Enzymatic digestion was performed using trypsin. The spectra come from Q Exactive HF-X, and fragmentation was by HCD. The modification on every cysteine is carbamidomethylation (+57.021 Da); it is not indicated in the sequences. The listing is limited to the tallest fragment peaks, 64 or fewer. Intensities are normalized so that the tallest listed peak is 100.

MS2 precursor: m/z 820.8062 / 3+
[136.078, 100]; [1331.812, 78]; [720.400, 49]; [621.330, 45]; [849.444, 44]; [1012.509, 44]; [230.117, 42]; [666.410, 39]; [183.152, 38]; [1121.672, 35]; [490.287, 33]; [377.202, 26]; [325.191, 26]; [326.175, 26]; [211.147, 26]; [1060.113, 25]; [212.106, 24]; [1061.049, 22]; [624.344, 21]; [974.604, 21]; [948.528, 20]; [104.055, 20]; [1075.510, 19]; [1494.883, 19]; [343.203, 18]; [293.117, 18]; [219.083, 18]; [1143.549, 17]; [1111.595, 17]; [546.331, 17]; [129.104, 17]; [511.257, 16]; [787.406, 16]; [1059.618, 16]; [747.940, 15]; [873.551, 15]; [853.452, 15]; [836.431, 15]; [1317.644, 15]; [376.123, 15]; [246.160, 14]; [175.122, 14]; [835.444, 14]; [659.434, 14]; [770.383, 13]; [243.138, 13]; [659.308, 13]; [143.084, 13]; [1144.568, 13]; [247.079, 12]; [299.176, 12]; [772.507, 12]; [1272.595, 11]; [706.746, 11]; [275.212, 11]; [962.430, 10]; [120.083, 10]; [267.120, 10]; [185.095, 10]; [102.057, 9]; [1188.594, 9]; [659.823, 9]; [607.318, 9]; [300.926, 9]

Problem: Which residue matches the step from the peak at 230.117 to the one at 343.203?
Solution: A residue mass of 113.084, that of leucine or isoleucine (L/I), matches the observed gap of 113.086.

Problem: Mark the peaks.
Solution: imm. E at 102.057, imm. F at 120.083, y1-H2O at 129.104, imm. Y at 136.078, internal-AA at 143.084, internal-LP-CO at 183.152, internal-LP at 211.147, b2-H2O at 212.106, b2 at 230.117, y2 at 275.212, internal-NAL at 299.176, b3-H2O at 325.191, b3-NH3 at 326.175, b3 at 343.203, internal-PLDNA at 511.257, y5 at 546.331, internal-PLDNAL at 624.344, y12²⁺ at 666.410, y19³⁺ at 706.746, y13²⁺ at 747.940, y7 at 772.507, b8-H2O at 835.444, b8-NH3 at 836.431, b8 at 853.452, y8 at 873.551, b9-H2O at 948.528, y9 at 974.604, y19²⁺ at 1059.618, y19²⁺ M+1 at 1060.113, b10-H2O at 1111.595, y10 at 1121.672, y12 at 1331.812, y13 at 1494.883

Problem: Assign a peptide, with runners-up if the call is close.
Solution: QTLPLDNALYPIFTTILAAEKK
Certainty: 99%
Could also be: none in contention
Likely co-fragmented peptide: DMELDKETLLEMYEVMLMAR/3 at m/z 820.73, with y1 at 175.122, y2 at 246.160, b2 at 247.079, b3 at 376.123, y3 at 377.202, y4 at 490.287, y5 at 621.330, y6 at 720.400, y7 at 849.444, b8 at 962.430, y8 at 1012.509, b9 at 1075.510, y9 at 1143.549, b10 at 1188.594, y10 at 1272.595, b11 at 1317.644